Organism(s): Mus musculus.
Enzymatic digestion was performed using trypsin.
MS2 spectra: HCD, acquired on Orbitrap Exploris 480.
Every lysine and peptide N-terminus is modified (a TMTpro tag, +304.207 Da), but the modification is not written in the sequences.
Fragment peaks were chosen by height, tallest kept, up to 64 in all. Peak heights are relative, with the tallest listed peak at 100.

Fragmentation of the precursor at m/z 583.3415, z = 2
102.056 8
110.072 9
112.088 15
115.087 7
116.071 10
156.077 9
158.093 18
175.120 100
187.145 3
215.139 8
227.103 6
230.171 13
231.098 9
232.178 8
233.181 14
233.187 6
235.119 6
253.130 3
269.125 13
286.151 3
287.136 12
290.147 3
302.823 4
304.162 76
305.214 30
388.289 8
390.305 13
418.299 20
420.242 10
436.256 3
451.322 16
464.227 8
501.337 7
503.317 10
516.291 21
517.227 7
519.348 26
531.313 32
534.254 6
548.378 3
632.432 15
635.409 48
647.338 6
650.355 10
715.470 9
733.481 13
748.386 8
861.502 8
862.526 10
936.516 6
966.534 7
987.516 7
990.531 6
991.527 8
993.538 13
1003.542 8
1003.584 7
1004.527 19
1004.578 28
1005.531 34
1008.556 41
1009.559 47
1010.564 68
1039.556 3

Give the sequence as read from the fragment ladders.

Precursor (2+) at m/z 583.3415: neutral mass 1164.668 Da.

Start at 19.018 (water plus a proton) and follow the y series from the C-terminus:
y1 175.120: +156.102 = R
y2 304.162: +129.042 = E
y4 534.254: +230.092 = a gap that may be E + T, or M + V (this step gives no order)
y5 647.338: +113.084 = L/I
y6 748.386: +101.048 = T
Remainder from the last y ion to MH+: 417.29 = L/I with the terminal +304.21

Stepping through the b ions from the N-terminus, beginning from a proton (1.007):
b1 418.299: +417.292 = L/I with the terminal +304.21
b2 519.348: +101.049 = T
b3 632.432: +113.084 = L/I
b4 733.481: +101.049 = T
b5 862.526: +129.045 = E
From the last b ion up to MH+ less water: 285.14 = a gap that may be E + R, or V + W (this step gives no order)

Assigned peptide LTLTEER, theoretical mass 1164.667 Da. The mass differences alone cannot distinguish L from I.

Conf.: 99%
Assigned peaks: y1 (175.120) | y2 (304.162) | y4 (534.254) | y5 (647.338) | y6 (748.386) | b1 (418.299) | b2 (519.348) | b3 (632.432) | b4 (733.481) | b5 (862.526) | y1-17 (158.093) | y2-18 (286.151) | y2-17 (287.136) | y4-17 (517.227) | b2-18 (501.337) | b4-18 (715.470) | a1 (390.305) | immonium E (102.056) | immonium R-17 (112.088) | intact tag (305.214)